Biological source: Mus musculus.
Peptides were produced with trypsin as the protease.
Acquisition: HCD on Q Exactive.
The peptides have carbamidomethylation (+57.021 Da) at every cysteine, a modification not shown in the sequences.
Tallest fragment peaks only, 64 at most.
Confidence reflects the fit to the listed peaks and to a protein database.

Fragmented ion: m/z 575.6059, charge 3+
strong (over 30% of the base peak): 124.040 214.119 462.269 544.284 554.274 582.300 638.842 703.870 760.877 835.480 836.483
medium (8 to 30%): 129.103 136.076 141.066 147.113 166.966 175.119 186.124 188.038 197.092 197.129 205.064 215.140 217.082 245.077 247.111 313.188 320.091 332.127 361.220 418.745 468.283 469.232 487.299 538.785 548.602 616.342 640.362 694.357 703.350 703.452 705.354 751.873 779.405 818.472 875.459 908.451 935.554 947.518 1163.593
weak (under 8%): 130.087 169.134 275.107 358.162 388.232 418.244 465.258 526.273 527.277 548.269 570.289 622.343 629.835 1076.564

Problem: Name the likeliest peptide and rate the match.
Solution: GM[Oxidation]DELSEEDKLTVSR
Probability: 99%

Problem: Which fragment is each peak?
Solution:
141.066: b2-CH4SO
175.119: y1
205.064: b2
320.091: b3
358.162: internal DEL
361.220: y3
462.269: y4
465.258: y8-H2O++
538.785: y9++
554.274: p-CH4SO+++
582.300: y10++
629.835: y11-H2O++
638.842: y11++
694.357: y12-H2O++
703.452: y6
751.873: y13-H2O++
760.877: y13++
818.472: y7
947.518: y8
1076.564: y9
1163.593: y10

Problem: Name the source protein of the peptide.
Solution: ATP synthase F(1) complex catalytic subunit beta, mitochondrial (Atp5f1b, P56480), residues 442 to 456.

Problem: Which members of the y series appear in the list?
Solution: y1, y3, y4, y6, y7, y8, y9, y10, y11 and y13.